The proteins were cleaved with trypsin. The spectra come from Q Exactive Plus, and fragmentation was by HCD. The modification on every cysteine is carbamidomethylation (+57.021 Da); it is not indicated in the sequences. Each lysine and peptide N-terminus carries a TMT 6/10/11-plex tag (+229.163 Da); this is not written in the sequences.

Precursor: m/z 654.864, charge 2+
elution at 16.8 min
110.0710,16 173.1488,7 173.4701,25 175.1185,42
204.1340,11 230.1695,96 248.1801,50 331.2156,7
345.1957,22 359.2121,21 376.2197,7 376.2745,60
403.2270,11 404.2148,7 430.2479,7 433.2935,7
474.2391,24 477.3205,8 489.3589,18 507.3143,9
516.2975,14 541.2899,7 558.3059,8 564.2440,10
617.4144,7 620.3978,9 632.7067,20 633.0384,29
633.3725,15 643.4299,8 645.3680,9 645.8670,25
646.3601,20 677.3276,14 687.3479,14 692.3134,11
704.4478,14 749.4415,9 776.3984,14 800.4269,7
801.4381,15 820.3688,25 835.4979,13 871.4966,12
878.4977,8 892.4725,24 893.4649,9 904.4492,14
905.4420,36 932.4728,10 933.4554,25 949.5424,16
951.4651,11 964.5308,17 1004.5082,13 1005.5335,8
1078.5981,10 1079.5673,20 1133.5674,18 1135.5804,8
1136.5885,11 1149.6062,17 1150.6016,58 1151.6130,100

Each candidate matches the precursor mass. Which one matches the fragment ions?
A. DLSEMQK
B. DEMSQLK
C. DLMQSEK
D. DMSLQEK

B

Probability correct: 99%
Interpreted peaks:
ion	m/z
cleaved tag	230.1695
b1	345.1957
y1	376.2745
b2	474.2391
y2	489.3589
y3	617.4144
b4	692.3134
y4	704.4478
b5	820.3688
b6	933.4554
y6	964.5308